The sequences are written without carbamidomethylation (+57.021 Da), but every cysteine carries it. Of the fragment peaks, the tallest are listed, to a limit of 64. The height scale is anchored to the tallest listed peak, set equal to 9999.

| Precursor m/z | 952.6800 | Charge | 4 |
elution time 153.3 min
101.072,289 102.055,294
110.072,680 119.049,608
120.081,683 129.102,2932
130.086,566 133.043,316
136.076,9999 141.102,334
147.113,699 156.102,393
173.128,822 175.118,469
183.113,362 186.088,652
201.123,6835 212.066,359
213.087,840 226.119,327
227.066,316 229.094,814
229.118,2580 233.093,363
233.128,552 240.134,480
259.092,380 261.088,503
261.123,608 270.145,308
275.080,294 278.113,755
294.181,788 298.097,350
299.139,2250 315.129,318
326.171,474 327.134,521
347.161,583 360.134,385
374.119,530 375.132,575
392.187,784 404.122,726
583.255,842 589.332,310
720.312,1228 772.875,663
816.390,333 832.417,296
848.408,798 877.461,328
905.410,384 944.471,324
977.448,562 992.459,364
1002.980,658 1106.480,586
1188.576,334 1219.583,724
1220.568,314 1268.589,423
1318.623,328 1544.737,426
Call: DIYYNNMEEVCGGEKPYLSPDILEEKHCEFK via the M+1 peak (prob. 0.40); alternatively DIYYN[Deamidated]NMEEVCGGEKPYLSPDILEEKHCEFK (prob. 0.25); alternatively DIYYNN[Deamidated]MEEVCGGEKPYLSPDILEEKHCEFK (prob. 0.25)
Protein's organism: Homo sapiens; Observed mass: 3806.691 Da (M+1 peak)
Peak identities (best match): 136.076 = imm(Y), 201.123 = a2, 129.102 = y1-H2O, 229.118 = b2, 299.139 = int(YY-CO), 720.312 = y5, 583.255 = y4, 213.087 = int(PD), 229.094 = int(NN), 848.408 = y6, 294.181 = y2, 392.187 = b3, 278.113 = int(YN), 404.122 = int(CGGE), 1219.583 = y9, 147.113 = y1, 120.081 = imm(F), 110.072 = imm(H), 772.875 = y12^2, 1002.980 = y16^2, 261.123 = int(PY), 1106.480 = y8, 375.132 = int(NME), 130.086 = y1-NH3, 977.448 = y7, 233.128 = int(PY-CO), 327.134 = int(YY), 261.088 = int(ME), 326.171 = int(PDI), 1544.737 = y12, 1268.589 = y21^2, 360.134 = int(NNM), 259.092 = int(EE), 298.097 = int(HC), 1188.576 = y20^2, 816.390 = y13^2, 133.043 = imm(C(cam)), 102.055 = imm(E), 275.080 = int(CGG)

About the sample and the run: Organism of origin: Homo sapiens. Recorded for this sample: material: primary fibroblasts; treatment: untreated control; extract: cytoplasmic fraction; method: LC-MS/MS data-dependent, Q Exactive, label-free. Digest: trypsin. Precursors were fragmented using HCD.